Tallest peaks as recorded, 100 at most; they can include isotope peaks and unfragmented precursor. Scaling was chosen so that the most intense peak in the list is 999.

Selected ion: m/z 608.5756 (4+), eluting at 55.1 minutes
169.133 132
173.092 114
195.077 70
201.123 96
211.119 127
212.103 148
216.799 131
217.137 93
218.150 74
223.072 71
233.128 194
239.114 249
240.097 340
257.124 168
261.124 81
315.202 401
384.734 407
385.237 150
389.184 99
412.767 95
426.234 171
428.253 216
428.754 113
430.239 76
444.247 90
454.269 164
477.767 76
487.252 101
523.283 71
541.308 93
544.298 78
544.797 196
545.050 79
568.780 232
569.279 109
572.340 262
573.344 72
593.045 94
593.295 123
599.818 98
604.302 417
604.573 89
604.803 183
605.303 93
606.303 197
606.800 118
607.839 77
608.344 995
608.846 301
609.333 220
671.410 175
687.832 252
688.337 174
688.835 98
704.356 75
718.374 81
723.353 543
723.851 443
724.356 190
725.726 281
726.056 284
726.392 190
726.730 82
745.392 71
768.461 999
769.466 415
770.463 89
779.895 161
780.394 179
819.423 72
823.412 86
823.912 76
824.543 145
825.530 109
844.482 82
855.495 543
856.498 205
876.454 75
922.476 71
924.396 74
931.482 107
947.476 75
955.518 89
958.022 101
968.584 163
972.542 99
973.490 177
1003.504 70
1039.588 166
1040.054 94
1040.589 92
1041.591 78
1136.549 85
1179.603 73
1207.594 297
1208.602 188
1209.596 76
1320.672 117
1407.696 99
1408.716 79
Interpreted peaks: 201.123 y2-17, 218.150 y2, 233.128 int. PY-28, 239.114 b2-18, 240.097 b2-17, 257.124 b2, 261.124 int. PY, 315.202 y3, 384.734 y7^2, 385.237 y7^2+i, 389.184 int. QPY, 426.234 y4-18, 428.253 y8^2, 428.754 y8^2+i, 444.247 y4, 454.269 int. PVKE, 572.340 y5, 573.344 y5+i, 606.303 b10-18^2, 606.800 b10-18^2+i, 671.410 y6, 687.832 b11-18^2, 688.337 b11-18^2+i, 688.835 b11-18^2+2i, 723.353 b12-18^2, 723.851 b12-18^2+i, 724.356 b12-18^2+2i, 725.726 y19^3, 726.056 y19^3+i, 726.392 y19^3+2i, 726.730 y19^3+3i, 768.461 y7, 769.466 y7+i, 770.463 y7+2i, 779.895 b13-18^2, 780.394 b13-17^2, 823.412 b14-18^2, 823.912 b14-18^2+i, 855.495 y8, 856.498 y8+i, 958.022 y17^2, 968.584 y9
Sequence: QQPYQMRPSLYALSPVKEPAK 99%
PTMs: none | Elemental formula: C110H175N29O31S | Theoretical neutral mass: 2430.2730 Da | Error: +0.1 ppm | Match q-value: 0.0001 | Order taken from the database: P3-Y4, Q5-A12, A20-K21

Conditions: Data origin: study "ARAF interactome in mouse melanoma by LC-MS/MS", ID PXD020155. The biological source of the sample is Mus musculus. The study asks which proteins bind ARAF in NRAS-mutated mouse melanoma cells. Endogenous ARAF was immunoprecipitated from ARAF-only cells (BRAF and CRAF double knockout, 5 replicates) and from control cells with shRNA knockdown of ARAF (4 replicates). The immune complexes were compared by label-free quantitative LC-MS/MS. Sample conditions: strain: NRAS-mutated mouse melanoma cells; material: cultured melanoma cells; medium: HAM F-12 with 10% fetal bovine serum; extract: anti-ARAF immunoprecipitation, on-bead tryptic digest. Proteolysis was carried out with trypsin. Fragment spectra were generated by HCD and measured on Q Exactive HF-X.